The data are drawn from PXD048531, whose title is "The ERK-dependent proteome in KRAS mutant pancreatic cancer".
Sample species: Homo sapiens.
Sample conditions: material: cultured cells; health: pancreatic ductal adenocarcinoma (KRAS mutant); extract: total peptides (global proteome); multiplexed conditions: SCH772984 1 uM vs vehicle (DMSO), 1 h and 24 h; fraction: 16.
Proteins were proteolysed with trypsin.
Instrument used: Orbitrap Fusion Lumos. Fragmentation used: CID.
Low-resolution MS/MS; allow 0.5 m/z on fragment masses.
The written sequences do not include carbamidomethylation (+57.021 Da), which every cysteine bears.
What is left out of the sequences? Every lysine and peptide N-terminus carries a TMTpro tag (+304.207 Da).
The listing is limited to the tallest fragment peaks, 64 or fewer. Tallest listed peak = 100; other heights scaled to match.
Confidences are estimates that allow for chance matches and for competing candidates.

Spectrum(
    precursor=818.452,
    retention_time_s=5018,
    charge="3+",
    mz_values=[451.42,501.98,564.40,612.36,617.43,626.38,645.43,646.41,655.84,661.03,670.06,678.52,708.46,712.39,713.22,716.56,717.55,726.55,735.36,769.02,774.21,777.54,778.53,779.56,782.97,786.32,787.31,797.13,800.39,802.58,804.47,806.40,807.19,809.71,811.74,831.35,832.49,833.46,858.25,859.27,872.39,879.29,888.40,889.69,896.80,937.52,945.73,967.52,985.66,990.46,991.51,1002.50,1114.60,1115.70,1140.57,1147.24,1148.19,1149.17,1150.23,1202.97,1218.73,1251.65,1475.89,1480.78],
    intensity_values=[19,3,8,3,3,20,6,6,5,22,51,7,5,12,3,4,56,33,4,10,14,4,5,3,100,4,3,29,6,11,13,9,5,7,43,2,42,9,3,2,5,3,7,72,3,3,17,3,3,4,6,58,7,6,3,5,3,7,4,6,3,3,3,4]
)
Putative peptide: QQQDYFHSILGPGNIK, confident
Elemental formula: C99[13C]14H175N25[15N]4O31 | Explained intensity: 76% | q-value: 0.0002 | From protein: Ubiquitin carboxyl-terminal hydrolase 8 (USP8, P40818) | Position in protein: 81-96 | Protein's organism: Homo sapiens | Neutral mass: 2452.334 Da
Peak labels:
b10^2+ 782.97
y6 889.69
y7 or b15^2+ 1002.50
y4-H2O or b9-H2O^2+ 717.55
b8^2+ 670.06
b11^2+ 811.74
y5 832.49
b9^2+ 726.55
b8-H2O^2+ 661.03
b7^2+ 626.38
y1 451.42
b14^2+ 945.73
b10-H2O^2+ 774.21
b4 804.47
b11-H2O^2+ 802.58
y5 M+1 833.46
y2 564.40
b6 1114.60
y3 678.52
b13^2+ 888.40
y9 1202.97
y7^2+ 501.98
b5 967.52
y7-NH3 985.66
b7 1251.65